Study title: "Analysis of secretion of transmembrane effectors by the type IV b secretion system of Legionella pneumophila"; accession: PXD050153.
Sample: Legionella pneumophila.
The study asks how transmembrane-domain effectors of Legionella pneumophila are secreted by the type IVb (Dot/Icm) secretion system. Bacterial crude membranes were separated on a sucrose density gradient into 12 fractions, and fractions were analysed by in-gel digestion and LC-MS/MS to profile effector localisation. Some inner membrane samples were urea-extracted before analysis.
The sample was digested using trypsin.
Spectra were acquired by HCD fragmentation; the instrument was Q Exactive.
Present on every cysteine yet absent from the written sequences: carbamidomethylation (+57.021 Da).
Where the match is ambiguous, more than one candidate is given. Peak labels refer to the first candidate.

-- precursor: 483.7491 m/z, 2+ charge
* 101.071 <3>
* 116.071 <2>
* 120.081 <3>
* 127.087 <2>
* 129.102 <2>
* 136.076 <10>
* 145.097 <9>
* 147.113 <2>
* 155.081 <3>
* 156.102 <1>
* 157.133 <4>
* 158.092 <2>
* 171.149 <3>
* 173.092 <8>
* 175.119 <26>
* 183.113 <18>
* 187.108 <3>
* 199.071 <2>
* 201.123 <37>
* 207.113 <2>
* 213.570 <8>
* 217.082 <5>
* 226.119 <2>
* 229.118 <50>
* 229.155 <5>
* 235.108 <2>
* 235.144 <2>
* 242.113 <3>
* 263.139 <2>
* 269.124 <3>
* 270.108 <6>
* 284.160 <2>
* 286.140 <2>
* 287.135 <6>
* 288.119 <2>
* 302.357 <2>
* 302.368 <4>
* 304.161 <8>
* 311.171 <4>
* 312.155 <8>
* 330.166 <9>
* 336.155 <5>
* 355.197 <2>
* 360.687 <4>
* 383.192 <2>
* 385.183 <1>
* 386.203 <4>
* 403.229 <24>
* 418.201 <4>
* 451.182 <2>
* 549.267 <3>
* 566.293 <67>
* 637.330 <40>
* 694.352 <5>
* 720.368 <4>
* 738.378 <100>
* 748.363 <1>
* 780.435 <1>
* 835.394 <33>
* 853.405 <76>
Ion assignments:
imm. Y 136.08
int(TA-CO) 145.10
int(TA-H2O) 155.08
y1-NH3+ 158.09
int(TA) 173.09
y1+ 175.12
int(DT-H2O) 199.07
a2+ 201.12
int(AY-CO) 207.11
int(DT) 217.08
b2+ 229.12
int(AY) 235.11
int(YV-CO) 235.14
int(YV) 263.14
int(DTA-H2O) 270.11
y2-NH3+ 287.14
int(DTA) 288.12
y2+ 304.16
b3-H2O+ 312.16
b3+ 330.17
int(TAY) 336.16
y6-H2O++ 360.69
b4-H2O+ 383.19
y3-NH3+ 386.20
y3+ 403.23
y7-H2O++ 418.20
int(DTAY) 451.18
y4-NH3+ 549.27
y4+ 566.29
y5+ 637.33
y6-H2O+ 720.37
y6+ 738.38
y7-H2O+ 835.39
y7+ 853.41
Peptide: IDTAYVER
Confidence: very strong, 99%
Other possibilities: none
Mods: none
Monoisotopic mass: 965.4818 Da
Bond coverage: 7 of 7
Protein match: Cell division protein FtsQ (ftsQ, A0A2S6EV54)
Neutral mass: 965.484 Da
Termini: one end was not made by the enzyme
Stretches of unproven order: none